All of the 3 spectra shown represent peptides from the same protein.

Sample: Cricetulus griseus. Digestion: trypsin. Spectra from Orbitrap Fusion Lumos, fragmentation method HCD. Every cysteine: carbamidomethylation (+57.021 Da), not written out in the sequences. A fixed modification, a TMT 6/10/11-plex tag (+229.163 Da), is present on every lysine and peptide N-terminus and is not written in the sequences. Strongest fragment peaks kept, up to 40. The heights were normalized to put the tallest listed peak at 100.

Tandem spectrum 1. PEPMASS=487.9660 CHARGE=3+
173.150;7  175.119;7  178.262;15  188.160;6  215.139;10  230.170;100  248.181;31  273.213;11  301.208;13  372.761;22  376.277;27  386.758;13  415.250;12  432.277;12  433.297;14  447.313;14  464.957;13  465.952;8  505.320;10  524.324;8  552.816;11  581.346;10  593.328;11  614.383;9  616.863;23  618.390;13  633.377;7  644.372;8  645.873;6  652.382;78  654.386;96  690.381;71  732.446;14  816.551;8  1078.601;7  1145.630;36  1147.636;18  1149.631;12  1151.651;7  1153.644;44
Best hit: ANKPCGK - 0.99
Fragment annotation:
y1+ +K: 376.277
y2+ +G: 433.297
y3+ +C: 593.328
y4+ +P: 690.381
y5++ +K: 524.324
y6++ +N: 581.346
b1+ +A: 301.208
b2+ +N: 415.250
b3++ +K: 386.758
a1+: 273.213
intact tag: 230.170

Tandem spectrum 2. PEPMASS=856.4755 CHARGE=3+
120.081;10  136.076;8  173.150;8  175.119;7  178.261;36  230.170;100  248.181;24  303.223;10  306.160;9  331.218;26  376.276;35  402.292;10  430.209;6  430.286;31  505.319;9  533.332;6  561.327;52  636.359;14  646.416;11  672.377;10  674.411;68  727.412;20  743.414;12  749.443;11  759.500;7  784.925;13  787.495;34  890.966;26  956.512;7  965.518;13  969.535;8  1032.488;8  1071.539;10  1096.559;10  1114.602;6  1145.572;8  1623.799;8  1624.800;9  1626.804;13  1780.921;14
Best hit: TVMLIPDDKMSEIMEK - 0.99
Fragment annotation:
y1+ +K: 376.276
y2+ +E: 505.319
y3+ +M: 636.359
y4+ +I: 749.443
y6+ +SE: 965.518
y7+ +M: 1096.559
y8++ +K: 727.412
y9++ +D: 784.925
y11+ +PD: 1780.921
y11++: 890.966
b1+ +T: 331.218
b2+ +V: 430.286
b3+ +M: 561.327
b4+ +L: 674.411
b5+ +I: 787.495
b8+ +PDD: 1114.602
a1+: 303.223
a2+: 402.292
a3+: 533.332
a4+: 646.416
a5+: 759.500
intact tag: 230.170

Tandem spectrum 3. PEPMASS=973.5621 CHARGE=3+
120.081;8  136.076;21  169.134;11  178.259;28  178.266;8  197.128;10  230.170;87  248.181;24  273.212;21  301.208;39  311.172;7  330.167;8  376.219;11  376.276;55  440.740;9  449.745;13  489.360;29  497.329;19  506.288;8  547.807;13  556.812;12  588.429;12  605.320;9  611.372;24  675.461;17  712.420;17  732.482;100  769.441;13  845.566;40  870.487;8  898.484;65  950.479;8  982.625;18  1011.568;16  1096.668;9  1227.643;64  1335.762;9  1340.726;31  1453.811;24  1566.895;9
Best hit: APVNTGELTDLLIQQNHIGSVIK - 0.99
Fragment annotation:
y1+ +K: 376.276
y2+ +I: 489.360
y3+ +V: 588.429
y4+ +S: 675.461
y5+ +G: 732.482
y6+ +I: 845.566
y7+ +H: 982.625
y8+ +N: 1096.668
b1+ +A: 301.208
b3+ +PV: 497.329
b4+ +N: 611.372
b5+ +T: 712.420
b6+ +G: 769.441
b7+ +E: 898.484
b8+ +L: 1011.568
b10+ +TD: 1227.643
b11+ +L: 1340.726
b12+ +L: 1453.811
b13+ +I: 1566.895
y10-NH3+: 1335.762
a1+: 273.212
a7+: 870.487
int. PV-CO: 169.134
int. PV: 197.128
int. PVN: 311.172
int. LTD: 330.167
intact tag: 230.170

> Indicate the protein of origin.
BRCA2 and CDKN1A-interacting protein (Bccip, G3IGN7).

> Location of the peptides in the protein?
APVNTGELTDLLIQQNHIGSVIK (84-106), ANKPCGK (208-214), TVMLIPDDKMSEIMEK (291-306).

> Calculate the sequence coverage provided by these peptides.
Of 313 residues, they cover 46 (15%).